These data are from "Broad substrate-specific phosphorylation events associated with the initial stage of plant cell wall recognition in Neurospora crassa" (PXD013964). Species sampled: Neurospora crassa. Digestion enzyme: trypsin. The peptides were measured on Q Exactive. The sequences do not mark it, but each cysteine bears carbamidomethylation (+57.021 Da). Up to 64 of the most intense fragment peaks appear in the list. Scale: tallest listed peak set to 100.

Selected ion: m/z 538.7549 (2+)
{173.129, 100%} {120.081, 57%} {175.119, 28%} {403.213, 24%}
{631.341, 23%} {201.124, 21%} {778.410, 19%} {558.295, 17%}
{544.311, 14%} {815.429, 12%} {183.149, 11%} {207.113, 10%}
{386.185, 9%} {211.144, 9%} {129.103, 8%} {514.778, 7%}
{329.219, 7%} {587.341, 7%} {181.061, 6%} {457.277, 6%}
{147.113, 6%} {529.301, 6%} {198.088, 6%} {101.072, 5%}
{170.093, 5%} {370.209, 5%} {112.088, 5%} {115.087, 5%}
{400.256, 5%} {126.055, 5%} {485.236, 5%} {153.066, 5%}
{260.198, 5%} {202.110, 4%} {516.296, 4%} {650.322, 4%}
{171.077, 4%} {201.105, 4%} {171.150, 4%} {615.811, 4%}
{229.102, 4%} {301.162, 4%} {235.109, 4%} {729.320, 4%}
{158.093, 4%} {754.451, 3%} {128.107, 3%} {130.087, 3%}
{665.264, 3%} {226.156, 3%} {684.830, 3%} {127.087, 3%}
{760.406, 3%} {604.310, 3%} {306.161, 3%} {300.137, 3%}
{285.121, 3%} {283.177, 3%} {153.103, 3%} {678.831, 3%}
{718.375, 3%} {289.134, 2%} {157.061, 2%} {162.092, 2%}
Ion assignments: y1+ +K at 147.113, y2+ +I at 260.198, y7+ at 729.320, b2+ +SL at 201.124, b7+ at 650.322, y1-H2O+ at 129.103, y1-NH3+ at 130.087, y3-H3PO4+ at 329.219, y4-H3PO4+ at 400.256, y5-H3PO4+ at 457.277, y6-H3PO4+ at 544.311, y7-H3PO4+ at 631.341, y8-H3PO4+ at 778.410, a2+ at 173.129, int. FS-CO at 207.113, int. FS at 235.109, imm. F at 120.081
Candidate sequences:
- SLFSSGAS[Phospho]IK (confidence 98%)
Chemical formula: C44H74N11O18P
Calculated monoisotopic mass: 1075.4951 Da
Error: +0.1 ppm
Measured neutral mass: 1075.495 Da